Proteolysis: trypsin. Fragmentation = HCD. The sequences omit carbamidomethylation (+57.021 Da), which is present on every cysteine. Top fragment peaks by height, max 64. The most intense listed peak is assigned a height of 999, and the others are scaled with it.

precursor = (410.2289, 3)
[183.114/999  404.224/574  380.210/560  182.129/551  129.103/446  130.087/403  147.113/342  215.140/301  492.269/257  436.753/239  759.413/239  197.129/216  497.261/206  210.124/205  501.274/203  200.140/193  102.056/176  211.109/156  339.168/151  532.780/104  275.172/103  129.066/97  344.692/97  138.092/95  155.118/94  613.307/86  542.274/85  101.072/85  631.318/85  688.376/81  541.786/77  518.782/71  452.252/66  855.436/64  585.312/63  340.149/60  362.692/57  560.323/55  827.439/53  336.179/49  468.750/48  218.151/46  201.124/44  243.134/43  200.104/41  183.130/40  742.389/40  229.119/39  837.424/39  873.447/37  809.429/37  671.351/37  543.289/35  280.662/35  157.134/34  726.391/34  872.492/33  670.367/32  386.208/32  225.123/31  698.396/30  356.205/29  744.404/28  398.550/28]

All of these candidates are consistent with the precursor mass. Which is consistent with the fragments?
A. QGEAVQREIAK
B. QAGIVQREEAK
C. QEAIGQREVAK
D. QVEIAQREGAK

Choice D, QVEIAQREGAK. Matched b and y ions stand at 3 for A, 4 for B, 3 for C and 14 for D.

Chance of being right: 0.99
Fragment ions:
mz,ion
101.072,a1
102.056,imm E
129.066,GA internal
129.103,y1-18
130.087,y1-17
138.092,y3(2+)
147.113,y1
200.104,AQ internal
200.140,a2
201.124,y2-17
210.124,b2-18
211.109,b2-17
215.140,EI-28 internal
218.151,y2
225.123,EI-18 internal
229.119,VE internal
243.134,EI internal
275.172,y3
280.662,y5(2+)
336.179,y6-17(2+)
339.168,b3-18
340.149,b3-17
344.692,y6(2+)
356.205,AQR internal
380.210,y7(2+)
386.208,y4-18
404.224,parent-18(3+)
436.753,y8(2+)
452.252,b4-18
468.750,b8-18(2+)
492.269,y9-18(2+)
497.261,b9-18(2+)
501.274,y9(2+)
532.780,b10-18(2+)
541.786,b10(2+)
543.289,y5-17
560.323,y5
670.367,y6-18
671.351,y6-17
688.376,y6
742.389,y7-17
759.413,y7
872.492,y8